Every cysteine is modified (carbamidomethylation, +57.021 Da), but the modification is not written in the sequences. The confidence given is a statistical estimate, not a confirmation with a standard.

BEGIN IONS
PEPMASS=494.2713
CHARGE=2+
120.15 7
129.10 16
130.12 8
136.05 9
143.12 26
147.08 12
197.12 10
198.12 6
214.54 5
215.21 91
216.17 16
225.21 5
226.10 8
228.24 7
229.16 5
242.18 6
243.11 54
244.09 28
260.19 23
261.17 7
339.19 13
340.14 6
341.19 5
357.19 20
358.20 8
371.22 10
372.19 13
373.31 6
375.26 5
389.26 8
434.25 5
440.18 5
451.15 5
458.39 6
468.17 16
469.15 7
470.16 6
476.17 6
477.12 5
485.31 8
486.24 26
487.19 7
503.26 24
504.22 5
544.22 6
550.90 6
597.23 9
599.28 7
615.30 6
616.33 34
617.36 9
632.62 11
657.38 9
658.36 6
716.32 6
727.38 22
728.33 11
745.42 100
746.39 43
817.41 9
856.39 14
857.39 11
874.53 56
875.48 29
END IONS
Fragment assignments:
ion	m/z
y1-H2O	129.10
y1	147.08
a2	215.21
b2-H2O	225.21
b2-NH3	226.10
y2-H2O	242.18
b2	243.11
y2	260.19
y3-H2O	371.22
b3	372.19
y3	389.26
b4-NH3	468.17
y4	503.26
y4 13C	504.22
y5	616.33
y5 13C	617.36
y6-H2O	727.38
y6	745.42
y6 13C	746.39
y7-H2O	856.39
y7	874.53
y7 13C	875.48
Candidate: LQ[Deamidated]EINEIK, 99%
Elemental formula: C43H74N10O16
Cleavages seen: 7 of 7

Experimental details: The material is from Plasmodium berghei anka. Recorded for this sample: strain: ANKA. Expect fragment mass errors of up to 0.5 m/z.